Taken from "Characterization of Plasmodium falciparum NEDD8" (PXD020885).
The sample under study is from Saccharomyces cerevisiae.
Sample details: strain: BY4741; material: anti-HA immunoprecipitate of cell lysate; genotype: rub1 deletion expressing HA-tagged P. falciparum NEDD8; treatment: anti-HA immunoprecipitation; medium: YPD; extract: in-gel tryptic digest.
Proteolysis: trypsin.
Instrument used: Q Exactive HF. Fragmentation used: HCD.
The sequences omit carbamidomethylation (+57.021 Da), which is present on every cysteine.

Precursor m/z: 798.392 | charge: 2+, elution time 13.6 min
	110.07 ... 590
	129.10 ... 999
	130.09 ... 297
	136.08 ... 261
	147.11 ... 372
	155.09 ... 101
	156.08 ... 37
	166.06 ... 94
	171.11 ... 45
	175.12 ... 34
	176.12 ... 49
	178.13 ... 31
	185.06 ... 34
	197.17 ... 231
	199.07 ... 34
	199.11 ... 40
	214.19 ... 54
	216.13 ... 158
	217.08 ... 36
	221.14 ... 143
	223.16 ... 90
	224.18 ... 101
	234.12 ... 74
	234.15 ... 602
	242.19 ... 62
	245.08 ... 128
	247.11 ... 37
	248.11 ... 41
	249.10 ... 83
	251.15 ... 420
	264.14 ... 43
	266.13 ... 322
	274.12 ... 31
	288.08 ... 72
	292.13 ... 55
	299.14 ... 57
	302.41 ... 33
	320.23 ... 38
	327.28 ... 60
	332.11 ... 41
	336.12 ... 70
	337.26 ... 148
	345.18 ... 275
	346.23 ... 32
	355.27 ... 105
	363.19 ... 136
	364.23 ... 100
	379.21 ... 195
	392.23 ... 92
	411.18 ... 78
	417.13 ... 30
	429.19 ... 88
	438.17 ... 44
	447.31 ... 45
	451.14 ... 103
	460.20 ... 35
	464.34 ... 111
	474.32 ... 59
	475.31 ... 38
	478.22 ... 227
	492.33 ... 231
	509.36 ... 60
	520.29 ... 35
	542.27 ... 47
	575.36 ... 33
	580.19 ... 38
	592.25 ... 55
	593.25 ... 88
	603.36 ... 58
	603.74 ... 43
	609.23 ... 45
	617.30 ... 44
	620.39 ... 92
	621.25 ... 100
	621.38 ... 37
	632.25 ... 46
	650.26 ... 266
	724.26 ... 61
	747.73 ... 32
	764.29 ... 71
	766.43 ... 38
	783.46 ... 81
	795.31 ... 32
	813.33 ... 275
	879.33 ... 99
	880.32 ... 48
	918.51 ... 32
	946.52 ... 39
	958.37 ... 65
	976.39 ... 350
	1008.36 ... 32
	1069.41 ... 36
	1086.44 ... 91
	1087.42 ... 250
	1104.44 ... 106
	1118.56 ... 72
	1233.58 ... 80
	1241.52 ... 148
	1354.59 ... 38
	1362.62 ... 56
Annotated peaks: 147.11 y(1), 234.15 y(2), 363.19 y(3), 478.22 y(4), 593.25 y(5), 650.26 y(6), 813.33 y(7), 976.39 y(8), 1104.44 y(9), 1241.52 y(10), 621.25 y(10) 2+, 1354.59 y(11), 242.19 b(2), 355.27 b(3), 492.33 b(4), 620.39 b(5), 783.46 b(6), 392.23 b(6) 2+, 946.52 b(7), 1118.56 b(9), 1233.58 b(10), 617.30 b(10) 2+, 1362.62 b(11), 129.10 y(1)-H2O, 130.09 y(1)-NH3, 216.13 y(2)-H2O, 345.18 y(3)-H2O, 460.20 y(4)-H2O, 632.25 y(6)-H2O, 795.31 y(7)-H2O, 958.37 y(8)-H2O, 1086.44 y(9)-H2O, 1087.42 y(9)-NH3, 224.18 b(2)-H2O, 337.26 b(3)-H2O, 474.32 b(4)-H2O, 475.31 b(4)-NH3, 603.36 b(5)-NH3, 766.43 b(6)-NH3, 214.19 a(2), 327.28 a(3), 464.34 a(4), 199.07 int ES-H2O, 217.08 int ES, 223.16 int LH-CO, 245.08 int DE, 251.15 int LH, 264.14 int QY-CO, 266.13 int HQ, 288.08 int GDD, 292.13 int QY, 332.11 int DES, 336.12 int YGD, 364.23 int LLH, 379.21 int LHQ, 417.13 int GDDE, 429.19 int HQY, 451.14 int YGDD, 542.27 int LHQY, 592.25 int HQYY, 110.07 immonium H, 136.08 immonium Y
Leading candidate: KLLHQYYGDDESK
Estimated confidence: secure
Competing matches: none
PTMs: none
Calculated monoisotopic mass: 1594.7627 Da
Explained intensity: 81%
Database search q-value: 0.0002
From protein: Fatty acid synthase subunit beta (FAS1, P07149)
Species: Saccharomyces cerevisiae